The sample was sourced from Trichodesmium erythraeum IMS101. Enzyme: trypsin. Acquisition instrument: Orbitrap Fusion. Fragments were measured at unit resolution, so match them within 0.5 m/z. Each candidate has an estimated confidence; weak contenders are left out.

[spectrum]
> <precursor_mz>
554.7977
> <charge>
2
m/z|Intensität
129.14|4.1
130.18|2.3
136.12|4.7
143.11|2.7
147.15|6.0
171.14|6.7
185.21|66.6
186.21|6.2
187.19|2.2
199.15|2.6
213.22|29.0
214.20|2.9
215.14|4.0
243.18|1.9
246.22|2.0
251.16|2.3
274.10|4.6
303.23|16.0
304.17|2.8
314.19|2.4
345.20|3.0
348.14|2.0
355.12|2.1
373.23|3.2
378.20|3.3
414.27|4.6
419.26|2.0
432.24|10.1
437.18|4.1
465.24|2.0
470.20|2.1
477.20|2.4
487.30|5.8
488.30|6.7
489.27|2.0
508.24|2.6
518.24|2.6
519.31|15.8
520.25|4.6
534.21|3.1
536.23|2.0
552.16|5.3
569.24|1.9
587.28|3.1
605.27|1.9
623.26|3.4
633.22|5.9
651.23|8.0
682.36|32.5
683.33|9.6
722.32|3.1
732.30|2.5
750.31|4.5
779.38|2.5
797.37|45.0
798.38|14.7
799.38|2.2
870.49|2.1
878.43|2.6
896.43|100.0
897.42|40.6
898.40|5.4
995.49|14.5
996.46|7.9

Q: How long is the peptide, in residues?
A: 10 amino acid residues.

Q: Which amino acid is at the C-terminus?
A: Lysine, i.e. K.

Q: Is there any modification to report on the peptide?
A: None to report.

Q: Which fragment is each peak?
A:
| m/z | ion |
|---|---|
| 147.15 | y1 +K |
| 246.22 | y2 +V |
| 303.23 | y3 +G |
| 432.24 | y4 +E |
| 519.31 | y5 +S |
| 682.36 | y6 +Y |
| 797.37 | y7 +D |
| 896.43 | y8 +V |
| 995.49 | y9 +V |
| 213.22 | b2 +IV |
| 129.14 | y1-18 |
| 414.27 | y4-18 |
| 779.38 | y7-18 |
| 878.43 | y8-18 |
| 185.21 | a2 |
| 136.12 | Imm-Y |
| 520.25 | y5 M+1 |
| 683.33 | y6 M+1 |
| 798.38 | y7 M+1 |
| 897.42 | y8 M+1 |
| 996.46 | y9 M+1 |

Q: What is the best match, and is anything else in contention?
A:
* IVVDYSEGVK	0.99

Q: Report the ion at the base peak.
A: The peak at m/z 896.43 belongs to y8, i.e. the last 8 residues (VDYSEGVK), charge 1+.

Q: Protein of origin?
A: Ribonuclease, Rne/Rng family (Tery_0483, Q118Y5), residues 220 to 229.

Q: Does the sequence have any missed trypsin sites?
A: The peptide contains none.

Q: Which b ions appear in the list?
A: b2.